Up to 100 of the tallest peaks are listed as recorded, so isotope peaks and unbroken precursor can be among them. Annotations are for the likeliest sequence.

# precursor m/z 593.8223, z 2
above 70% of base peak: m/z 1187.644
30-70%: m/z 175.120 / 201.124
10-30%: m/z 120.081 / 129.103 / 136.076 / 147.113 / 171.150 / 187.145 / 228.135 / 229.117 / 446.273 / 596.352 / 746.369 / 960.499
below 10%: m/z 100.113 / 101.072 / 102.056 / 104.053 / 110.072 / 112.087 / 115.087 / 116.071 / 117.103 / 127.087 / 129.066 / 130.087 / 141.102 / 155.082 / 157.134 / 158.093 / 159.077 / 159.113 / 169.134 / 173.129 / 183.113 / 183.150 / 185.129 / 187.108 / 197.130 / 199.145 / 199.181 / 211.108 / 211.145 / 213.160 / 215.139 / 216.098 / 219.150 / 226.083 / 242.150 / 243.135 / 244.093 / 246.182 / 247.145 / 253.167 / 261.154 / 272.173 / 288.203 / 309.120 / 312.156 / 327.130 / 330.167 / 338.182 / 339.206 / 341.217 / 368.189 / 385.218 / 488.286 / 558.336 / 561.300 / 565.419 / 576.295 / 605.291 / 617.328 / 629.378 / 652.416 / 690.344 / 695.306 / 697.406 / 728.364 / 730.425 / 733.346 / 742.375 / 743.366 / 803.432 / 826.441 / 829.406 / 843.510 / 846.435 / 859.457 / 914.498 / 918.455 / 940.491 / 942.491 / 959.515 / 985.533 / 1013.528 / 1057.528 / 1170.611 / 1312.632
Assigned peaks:
101.072 → immonium Q
102.056 → immonium E
112.087 → immonium R-NH3
158.093 → y1-NH3
175.120 → y1
211.108 → b2-NH3
228.135 → b2
341.217 → b3
605.291 → y5
733.346 → y6
829.406 → y7-NH3
846.435 → y7
942.491 → y8-NH3
959.515 → y8
Candidates, best first: {"VQLLQEETAR": 0.90}
Molecular formula: C50H87N15O18 | Mass error: -4.5 ppm | Explained intensity: 15% | Bond coverage: 5 of 9 | Residues whose order the peaks leave open: V1-Q2, E6-A9

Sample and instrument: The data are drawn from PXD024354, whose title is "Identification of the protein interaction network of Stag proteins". Source organism: Homo sapiens. Protein cleavage by trypsin. Data were collected on Q Exactive. Charge deconvolution was applied to those fragments whose charge was readable.